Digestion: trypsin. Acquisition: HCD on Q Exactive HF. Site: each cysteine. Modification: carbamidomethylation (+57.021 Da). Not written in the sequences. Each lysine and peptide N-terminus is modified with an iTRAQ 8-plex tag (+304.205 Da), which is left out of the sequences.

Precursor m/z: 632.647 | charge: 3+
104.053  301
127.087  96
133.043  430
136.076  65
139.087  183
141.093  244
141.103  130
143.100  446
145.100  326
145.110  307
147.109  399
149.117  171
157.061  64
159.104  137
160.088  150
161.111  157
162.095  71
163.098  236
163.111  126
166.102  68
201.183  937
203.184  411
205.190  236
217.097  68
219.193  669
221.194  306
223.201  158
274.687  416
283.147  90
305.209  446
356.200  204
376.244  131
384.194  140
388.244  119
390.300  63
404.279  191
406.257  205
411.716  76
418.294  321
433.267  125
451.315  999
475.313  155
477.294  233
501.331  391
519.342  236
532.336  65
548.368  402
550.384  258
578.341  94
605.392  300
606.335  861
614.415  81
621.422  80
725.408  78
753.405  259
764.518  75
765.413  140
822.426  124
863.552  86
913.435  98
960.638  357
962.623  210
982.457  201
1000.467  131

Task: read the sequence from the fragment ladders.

Precursor m/z 632.647 at 3+ works out to 1894.919 Da neutral mass.

y series | from C-terminus | start H2O + H+ (19.018):
y1 451.315: +432.297 = K(+304.21)
y2 548.368: +97.053 = P
y3 605.392: +57.024 = G
y4 765.413: +160.021 = C(+57.02)
Interval from the last y ion to the full peptide (MH+): 1130.51 = an open gap

b series (read from the N-terminus; start 1.007, a proton):
b1 406.257: +405.250 = T with the terminal +304.21
b2 477.294: +71.037 = A
b3 606.335: +129.041 = E
b4 753.405: +147.070 = F
b5 913.435: +160.030 = C(+57.02)
b6 1000.467: +87.032 = S

The complement of y 765.413 lies 131.05 from b 1000.467: M

It matches TAEFCSMCGPK, which is 1894.920 Da by calculation.

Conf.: firm
Annotation: 451.315 is y1, 606.335 is b3, 305.209 is tag ion, 133.043 is Imm-C(cam), 274.687 is y2^2, 548.368 is y2, 104.053 is Imm-M, 605.392 is y3, 753.405 is b4, 477.294 is b2, 406.257 is b1, 982.457 is b6-H2O, 765.413 is y4, 1000.467 is b6, 913.435 is b5, 578.341 is a3, 725.408 is a4